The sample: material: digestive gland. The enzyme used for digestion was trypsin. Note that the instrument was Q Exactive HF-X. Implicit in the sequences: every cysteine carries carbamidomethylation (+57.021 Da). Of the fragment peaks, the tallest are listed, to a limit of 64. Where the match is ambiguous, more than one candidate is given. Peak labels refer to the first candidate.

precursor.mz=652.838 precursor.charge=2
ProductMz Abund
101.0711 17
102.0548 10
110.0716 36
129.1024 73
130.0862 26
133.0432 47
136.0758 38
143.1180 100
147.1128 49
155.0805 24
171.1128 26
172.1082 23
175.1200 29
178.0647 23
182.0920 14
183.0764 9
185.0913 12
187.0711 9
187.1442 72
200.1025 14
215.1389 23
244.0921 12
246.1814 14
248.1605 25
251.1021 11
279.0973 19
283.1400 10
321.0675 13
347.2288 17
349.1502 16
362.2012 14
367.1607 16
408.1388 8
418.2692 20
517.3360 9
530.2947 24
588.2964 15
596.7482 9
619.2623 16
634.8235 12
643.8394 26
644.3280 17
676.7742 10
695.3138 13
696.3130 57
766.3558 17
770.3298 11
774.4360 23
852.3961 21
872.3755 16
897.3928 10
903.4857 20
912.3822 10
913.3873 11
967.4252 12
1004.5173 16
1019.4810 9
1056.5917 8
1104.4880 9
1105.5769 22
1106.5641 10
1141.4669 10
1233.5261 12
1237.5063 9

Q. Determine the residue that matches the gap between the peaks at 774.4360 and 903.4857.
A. With a residue mass of 129.0426, glutamate (E) matches the gap of 129.0497.

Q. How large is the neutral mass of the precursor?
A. The m/z less the proton mass (1.00728), all multiplied by 2, is 1303.661 Da.

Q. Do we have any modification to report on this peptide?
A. Modifications to report: none.

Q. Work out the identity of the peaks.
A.
y1 +K	147.1128
y2 +V	246.1814
y3 +T	347.2288
y4 +A	418.2692
y5 +V	517.3360
y7 +EQ	774.4360
y8 +E	903.4857
y9 +T	1004.5173
y10 +T	1105.5769
b2 +QA	200.1025
y1-H2O	129.1024
y1-NH3	130.0862
b2-H2O	182.0920
b2-NH3	183.0764
b3-H2O	283.1400
b7-H2O	770.3298
a1	101.0711
a2	172.1082
parent-H2O^2+	643.8394
parent-NH3^2+	644.3280
imm E	102.0548

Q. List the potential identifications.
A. {"QATTEEQVATVK": 0.99}